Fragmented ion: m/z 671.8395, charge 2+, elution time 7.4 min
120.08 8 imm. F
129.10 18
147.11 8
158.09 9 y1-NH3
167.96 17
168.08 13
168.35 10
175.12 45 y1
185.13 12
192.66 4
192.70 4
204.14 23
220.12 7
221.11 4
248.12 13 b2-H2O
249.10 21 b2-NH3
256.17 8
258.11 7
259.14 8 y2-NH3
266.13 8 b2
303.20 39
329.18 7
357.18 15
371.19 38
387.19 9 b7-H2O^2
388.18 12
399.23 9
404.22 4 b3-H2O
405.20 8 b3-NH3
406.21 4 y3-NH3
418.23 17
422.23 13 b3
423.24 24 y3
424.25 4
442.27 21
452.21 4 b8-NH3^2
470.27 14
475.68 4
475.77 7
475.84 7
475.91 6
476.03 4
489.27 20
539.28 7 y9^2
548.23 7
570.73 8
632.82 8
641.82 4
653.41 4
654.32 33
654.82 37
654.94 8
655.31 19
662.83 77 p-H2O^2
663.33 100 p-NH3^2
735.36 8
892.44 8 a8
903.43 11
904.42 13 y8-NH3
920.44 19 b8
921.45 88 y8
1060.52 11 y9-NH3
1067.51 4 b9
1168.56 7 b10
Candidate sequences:
1) QHRPSNAEFTR 0.99
Backbone bonds with an ion: 5 of 10
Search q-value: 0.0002
Protein match: Protein SLX4IP (SLX4IP, Q5VYV7)
Protein positions: 62-72
Order not fixed by the main ion series: Q1-H2, P4-E8

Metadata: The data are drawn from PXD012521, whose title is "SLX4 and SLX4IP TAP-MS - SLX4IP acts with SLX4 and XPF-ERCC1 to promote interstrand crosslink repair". Source species: Homo sapiens. enzyme=trypsin. Tandem mass spectra were obtained on Q Exactive by means of HCD fragmentation.